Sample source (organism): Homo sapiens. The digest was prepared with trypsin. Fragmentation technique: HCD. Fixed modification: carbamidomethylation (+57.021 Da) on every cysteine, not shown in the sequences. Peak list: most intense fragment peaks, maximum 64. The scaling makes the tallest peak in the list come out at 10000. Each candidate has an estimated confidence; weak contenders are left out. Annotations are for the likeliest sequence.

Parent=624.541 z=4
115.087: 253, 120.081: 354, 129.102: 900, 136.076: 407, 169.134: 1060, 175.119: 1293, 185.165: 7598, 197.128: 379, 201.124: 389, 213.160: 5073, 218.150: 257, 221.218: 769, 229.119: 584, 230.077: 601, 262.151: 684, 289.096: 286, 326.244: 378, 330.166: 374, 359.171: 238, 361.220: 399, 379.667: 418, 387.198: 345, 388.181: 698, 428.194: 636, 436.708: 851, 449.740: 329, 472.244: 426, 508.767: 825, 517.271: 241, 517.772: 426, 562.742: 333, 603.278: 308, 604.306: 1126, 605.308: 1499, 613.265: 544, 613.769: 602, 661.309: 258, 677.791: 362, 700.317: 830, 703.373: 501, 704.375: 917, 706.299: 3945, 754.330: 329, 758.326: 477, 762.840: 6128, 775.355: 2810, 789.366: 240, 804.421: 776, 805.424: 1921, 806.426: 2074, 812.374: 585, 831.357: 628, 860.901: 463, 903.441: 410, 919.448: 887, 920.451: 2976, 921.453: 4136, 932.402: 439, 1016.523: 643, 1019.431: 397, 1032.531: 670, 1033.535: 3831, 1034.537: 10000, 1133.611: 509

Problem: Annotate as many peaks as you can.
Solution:
y1 +R 175.119
y3 +PD 387.198
y8^2+ 562.742
y9^2+ +T 613.265
y10^2+ +E 677.791
y11^2+ +G 706.299
y12^2+ +L 762.840
y13^2+ +V 812.374
y14^2+ +P 860.901
b3 +AGC 289.096
b6 +KPF 661.309
b7 +N 775.355
b7^2+ 388.181
b8^2+ +P 436.708
y12-17^2+ 754.330
b7-17 758.326
b7-17^2+ 379.667
b8-17^2+ 428.194
int PFN 359.171
imm(F) 120.081
imm(Y) 136.076
y9^2+ isotope 613.769

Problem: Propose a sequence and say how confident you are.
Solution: AGCKPFNPVLGETYECERPDR
Est. probability: 0.99

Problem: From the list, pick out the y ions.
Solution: y1, y3, y8, y9, y10, y11, y12, y13 and y14.

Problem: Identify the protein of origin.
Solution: Oxysterol-binding protein-related protein 7 (OSBPL7, Q9BZF2), residues 551 to 571.